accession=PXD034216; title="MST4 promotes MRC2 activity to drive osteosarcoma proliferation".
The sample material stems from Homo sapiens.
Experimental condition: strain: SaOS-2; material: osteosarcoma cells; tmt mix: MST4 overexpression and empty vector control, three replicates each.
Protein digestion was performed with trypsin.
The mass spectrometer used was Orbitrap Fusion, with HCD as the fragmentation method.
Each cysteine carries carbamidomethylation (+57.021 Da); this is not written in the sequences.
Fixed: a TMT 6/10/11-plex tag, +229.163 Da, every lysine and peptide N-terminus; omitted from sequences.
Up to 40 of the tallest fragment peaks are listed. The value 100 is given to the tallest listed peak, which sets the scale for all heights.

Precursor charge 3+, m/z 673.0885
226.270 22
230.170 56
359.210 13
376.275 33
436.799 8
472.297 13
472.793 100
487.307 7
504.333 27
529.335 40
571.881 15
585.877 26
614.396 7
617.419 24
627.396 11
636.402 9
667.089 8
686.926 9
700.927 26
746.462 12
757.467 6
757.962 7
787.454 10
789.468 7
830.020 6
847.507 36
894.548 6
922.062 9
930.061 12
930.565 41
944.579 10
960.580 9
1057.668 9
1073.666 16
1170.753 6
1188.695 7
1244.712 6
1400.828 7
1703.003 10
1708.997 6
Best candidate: ELKDLLTELQK, secure, 99%
Formula: C83[13C]12H164N17[15N]3O26
Calculated mass: 2016.2439 Da
Precursor error: -0.1 ppm
Bond coverage: 10 of 10
Measured neutral mass: 2016.244 Da
Peak annotations: 376.275 is y1, 504.333 is y2, 617.419 is y3, 746.462 is y4, 847.507 is y5, 960.580 is y6, 1073.666 is y7, 1188.695 is y8, 830.020 is y10²⁺, 359.210 is b1, 472.297 is b2, 944.579 is b4, 472.793 is b4²⁺, 1057.668 is b5, 529.335 is b5²⁺, 1170.753 is b6, 585.877 is b6²⁺, 636.402 is b7²⁺, 1400.828 is b8, 700.927 is b8²⁺, 757.467 is b9²⁺, 487.307 is y2-NH3, 627.396 is b7-H2O²⁺, 667.089 is prec-H2O³⁺, 230.170 is whole tag